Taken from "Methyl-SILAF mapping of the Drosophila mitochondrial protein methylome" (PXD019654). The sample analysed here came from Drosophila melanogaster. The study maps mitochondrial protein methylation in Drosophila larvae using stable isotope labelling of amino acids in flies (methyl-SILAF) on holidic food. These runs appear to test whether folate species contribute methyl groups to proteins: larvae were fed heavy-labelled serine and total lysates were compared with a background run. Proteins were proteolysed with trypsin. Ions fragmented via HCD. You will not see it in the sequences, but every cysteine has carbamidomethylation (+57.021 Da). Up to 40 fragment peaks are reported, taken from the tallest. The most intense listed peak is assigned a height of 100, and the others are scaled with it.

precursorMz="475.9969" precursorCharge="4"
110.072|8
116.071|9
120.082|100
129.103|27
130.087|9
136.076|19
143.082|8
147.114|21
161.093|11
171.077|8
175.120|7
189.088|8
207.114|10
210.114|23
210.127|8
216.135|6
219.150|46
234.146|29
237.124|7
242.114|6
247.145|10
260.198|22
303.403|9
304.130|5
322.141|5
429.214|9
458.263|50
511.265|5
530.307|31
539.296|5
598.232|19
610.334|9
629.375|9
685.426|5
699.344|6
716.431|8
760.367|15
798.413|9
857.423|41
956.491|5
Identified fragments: 120.082 is imm(F), 219.150 is a2, 857.423 is y7, 129.103 is y1-H2O, 260.198 is y2, 147.114 is y1, 598.232 is internal PPCQD, 760.367 is y6, 161.093 is internal ST-CO, 247.145 is b2, 130.087 is y1-NH3, 429.214 is y7++, 189.088 is internal ST, 171.077 is internal ST-H2O, 110.072 is imm(H), 956.491 is y8
Proposed sequence: FVSTASSHKVPPCQDLK - highly likely
Molecular formula: C83H133N23O26S
Theoretical neutral mass: 1899.9513 Da
Error: +3.8 ppm
Backbone bonds with an ion: 6 of 16
Protein: D.melanogaster coding region cloned by GAL4 enhancer trap line (Chchd3, Q24269)
Residues: 151-167
Organism: Drosophila melanogaster
Observed mass: 1899.958 Da